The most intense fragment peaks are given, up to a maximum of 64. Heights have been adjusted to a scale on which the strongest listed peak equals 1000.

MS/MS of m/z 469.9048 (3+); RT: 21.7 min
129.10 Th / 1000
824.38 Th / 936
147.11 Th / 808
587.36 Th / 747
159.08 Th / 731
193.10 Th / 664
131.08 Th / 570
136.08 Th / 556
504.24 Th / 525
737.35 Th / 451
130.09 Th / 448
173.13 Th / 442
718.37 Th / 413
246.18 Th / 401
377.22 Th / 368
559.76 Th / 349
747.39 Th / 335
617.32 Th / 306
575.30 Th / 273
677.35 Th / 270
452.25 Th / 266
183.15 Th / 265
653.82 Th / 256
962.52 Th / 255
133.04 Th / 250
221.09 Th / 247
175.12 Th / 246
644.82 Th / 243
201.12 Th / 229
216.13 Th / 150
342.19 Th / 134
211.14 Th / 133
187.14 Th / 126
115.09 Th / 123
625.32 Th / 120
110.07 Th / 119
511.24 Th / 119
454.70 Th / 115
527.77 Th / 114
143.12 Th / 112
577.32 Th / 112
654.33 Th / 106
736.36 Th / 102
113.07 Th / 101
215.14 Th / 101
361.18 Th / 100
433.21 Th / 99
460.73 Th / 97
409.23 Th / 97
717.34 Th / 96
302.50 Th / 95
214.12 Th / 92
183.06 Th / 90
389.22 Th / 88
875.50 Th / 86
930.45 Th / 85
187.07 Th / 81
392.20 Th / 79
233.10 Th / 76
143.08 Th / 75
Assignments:
129.10 → y1-H2O
130.09 → y1-NH3
131.08 → a2
133.04 → imm(C(cam))
147.11 → y1
159.08 → b2
246.18 → y2
342.19 → internal PLM
377.22 → y3
587.36 → y5
625.32 → y11++
644.82 → y12-H2O++
653.82 → y12++
747.39 → y6
962.52 → y8
Candidate: TGTGESKC(cam)PLMVK (prob. 99%)
Mods: carbamidomethylation on C8 | Monoisotopic mass: 1406.6898 Da | Precursor error: +2.0 ppm | Matched intensity: 41% | Backbone bonds with an ion: 8 of 12 | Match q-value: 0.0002 | Species: Homo sapiens | Measured neutral mass: 1406.693 Da | Peptide ends: one end was not made by the enzyme | Stretches of unproven order: T3-E5, S6-K7, P9-L10

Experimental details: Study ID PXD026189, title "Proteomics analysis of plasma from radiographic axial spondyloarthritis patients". The sample under study is from Homo sapiens. Cleaved with trypsin. The instrument was Q Exactive HF.